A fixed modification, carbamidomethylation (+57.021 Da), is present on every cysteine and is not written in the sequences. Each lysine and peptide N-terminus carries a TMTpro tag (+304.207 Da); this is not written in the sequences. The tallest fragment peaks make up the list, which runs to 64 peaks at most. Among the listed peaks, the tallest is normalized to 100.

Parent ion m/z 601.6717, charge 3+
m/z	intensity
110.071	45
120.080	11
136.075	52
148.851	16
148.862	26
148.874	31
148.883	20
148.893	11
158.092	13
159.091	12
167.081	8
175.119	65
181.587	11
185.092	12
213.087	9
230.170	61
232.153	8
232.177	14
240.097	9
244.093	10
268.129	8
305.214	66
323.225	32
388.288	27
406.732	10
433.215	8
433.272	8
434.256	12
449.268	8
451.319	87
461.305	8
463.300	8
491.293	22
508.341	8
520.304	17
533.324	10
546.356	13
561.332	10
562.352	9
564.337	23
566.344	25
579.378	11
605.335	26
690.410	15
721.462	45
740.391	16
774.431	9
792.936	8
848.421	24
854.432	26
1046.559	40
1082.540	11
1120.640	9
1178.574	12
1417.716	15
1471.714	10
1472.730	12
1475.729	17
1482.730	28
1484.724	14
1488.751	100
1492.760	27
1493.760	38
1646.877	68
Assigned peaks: 175.119: y1+, 721.462: y3+, 1120.640: y7+, 449.268: b2+, 520.304: b3+, 740.391: b5+, 854.432: b6+, 1082.540: b8+, 158.092: y1-NH3+, 1178.574: b9-H2O+, 136.075: imm Y, 305.214: whole tag
Rank 1: GSAYGNIDNKR
Confidence: 99%
Precursor error: +0.0 ppm; Matched intensity: 23%; Protein match: 1-acyl-sn-glycerol-3-phosphate acyltransferase delta (Agpat4, Q8K4X7); Location: 364-374; Organism: Mus musculus; Measured neutral mass: 1801.993 Da; Order not fixed by the main ion series: G1-S2, I7-D8, N9-K10

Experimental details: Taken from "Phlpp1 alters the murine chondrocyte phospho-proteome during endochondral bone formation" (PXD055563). The sample derives from Mus musculus. The sample: material: chondrocytes; extract: total protein (unenriched); fraction: 06. Protease: trypsin. The measurements were made on Orbitrap Fusion Lumos.